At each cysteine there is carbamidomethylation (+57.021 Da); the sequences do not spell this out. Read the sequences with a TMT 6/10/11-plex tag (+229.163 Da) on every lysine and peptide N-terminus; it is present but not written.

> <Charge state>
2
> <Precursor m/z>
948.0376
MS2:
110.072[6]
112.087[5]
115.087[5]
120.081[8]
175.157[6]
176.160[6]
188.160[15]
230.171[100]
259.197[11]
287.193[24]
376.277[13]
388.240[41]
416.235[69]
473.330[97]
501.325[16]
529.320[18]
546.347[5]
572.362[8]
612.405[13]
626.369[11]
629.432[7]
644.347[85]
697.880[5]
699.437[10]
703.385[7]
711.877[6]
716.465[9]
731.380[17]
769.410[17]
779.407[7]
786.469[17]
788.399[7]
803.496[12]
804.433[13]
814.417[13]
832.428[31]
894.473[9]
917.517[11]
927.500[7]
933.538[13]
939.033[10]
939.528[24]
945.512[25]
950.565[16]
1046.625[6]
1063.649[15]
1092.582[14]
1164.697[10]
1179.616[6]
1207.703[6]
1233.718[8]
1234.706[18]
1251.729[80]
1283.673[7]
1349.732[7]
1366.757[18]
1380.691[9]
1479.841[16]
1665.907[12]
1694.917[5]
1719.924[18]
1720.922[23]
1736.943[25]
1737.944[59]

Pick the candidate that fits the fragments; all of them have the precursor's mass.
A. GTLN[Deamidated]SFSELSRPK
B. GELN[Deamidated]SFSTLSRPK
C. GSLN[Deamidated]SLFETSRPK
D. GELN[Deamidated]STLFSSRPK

D, sequence GELN[Deamidated]STLFSSRPK.

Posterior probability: 99%
Explained peaks: 230.17 -> tag ion, 473.33 -> y2, 644.35 -> b4, 1251.73 -> y9, 416.24 -> b2, 388.24 -> a2, 832.43 -> b6, 945.51 -> b7, 287.19 -> b1, 939.53 -> prec-NH3 2+, 1234.71 -> y9-NH3, 1366.76 -> y10, 529.32 -> b3, 786.47 -> y5-NH3, 731.38 -> b5, 1479.84 -> y11, 950.57 -> y6, 501.33 -> a3, 1063.65 -> y7, 1092.58 -> b8, 612.41 -> y3-NH3, 804.43 -> a6, 376.28 -> y1, 933.54 -> y6-NH3, 814.42 -> b6-H2O, 803.50 -> y5, 917.52 -> a7, 626.37 -> y9 2+, 259.20 -> a1, 1164.70 -> y8, 699.44 -> y4-NH3, 939.03 -> prec-H2O 2+, 716.47 -> y4, 1233.72 -> y9-H2O, 120.08 -> immonium F, 1349.73 -> y10-NH3, 629.43 -> y3, 927.50 -> b7-H2O, 703.39 -> a5, 1046.63 -> y7-NH3, 1179.62 -> b9, 711.88 -> b11 2+, 112.09 -> immonium R-NH3